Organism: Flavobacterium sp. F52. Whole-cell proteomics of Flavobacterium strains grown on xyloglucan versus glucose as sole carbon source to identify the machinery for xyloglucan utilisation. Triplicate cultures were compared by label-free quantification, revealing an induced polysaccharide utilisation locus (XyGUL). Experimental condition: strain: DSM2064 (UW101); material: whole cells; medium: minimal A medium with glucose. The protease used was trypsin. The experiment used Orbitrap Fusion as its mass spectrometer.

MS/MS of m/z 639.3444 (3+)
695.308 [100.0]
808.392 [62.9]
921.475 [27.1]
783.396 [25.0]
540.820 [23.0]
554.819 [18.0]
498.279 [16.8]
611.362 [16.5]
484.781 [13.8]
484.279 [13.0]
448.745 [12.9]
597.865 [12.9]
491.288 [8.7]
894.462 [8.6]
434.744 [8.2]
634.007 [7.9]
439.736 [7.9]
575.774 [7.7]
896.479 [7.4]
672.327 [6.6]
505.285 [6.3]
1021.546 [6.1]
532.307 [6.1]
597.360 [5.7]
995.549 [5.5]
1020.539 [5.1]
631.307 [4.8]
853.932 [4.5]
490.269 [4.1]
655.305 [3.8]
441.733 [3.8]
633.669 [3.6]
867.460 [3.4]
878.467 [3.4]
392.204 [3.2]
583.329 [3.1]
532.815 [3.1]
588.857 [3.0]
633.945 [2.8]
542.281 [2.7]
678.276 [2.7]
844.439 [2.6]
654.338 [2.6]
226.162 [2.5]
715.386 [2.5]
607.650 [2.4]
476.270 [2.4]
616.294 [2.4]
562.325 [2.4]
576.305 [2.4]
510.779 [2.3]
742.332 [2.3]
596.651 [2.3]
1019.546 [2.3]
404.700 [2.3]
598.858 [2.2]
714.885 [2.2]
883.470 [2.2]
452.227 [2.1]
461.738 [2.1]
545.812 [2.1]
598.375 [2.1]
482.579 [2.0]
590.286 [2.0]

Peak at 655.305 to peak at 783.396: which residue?
The peaks are 128.091 apart, matching lysine (K) with residue mass 128.095.

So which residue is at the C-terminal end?
Arginine (R).

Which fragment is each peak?
452.227 = y3+ +NYR, 695.308 = y6+ +GGE, 808.392 = y7+ +L, 404.700 = y7++, 921.475 = y8+ +I, 1020.539 = y9+ +V, 510.779 = y9++, 894.462 = y16++, 655.305 = b6+, 783.396 = b7+ +K, 392.204 = b7++, 896.479 = b8+ +I, 448.745 = b8++, 995.549 = b9+ +V, 498.279 = b9++, 554.819 = b10++ +I, 611.362 = b11++ +L, 678.276 = y6-NH3+, 878.467 = b8-H2O+, 439.736 = b8-H2O++, 545.812 = b10-H2O++, 633.669 = precursor-NH3+++, 634.007 = precursor-NH3+++ isotope, 1021.546 = y9+ isotope

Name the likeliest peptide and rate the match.
KPQEGDKIVILGGENYR - 0.99

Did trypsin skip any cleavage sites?
Missed after K7; count 1.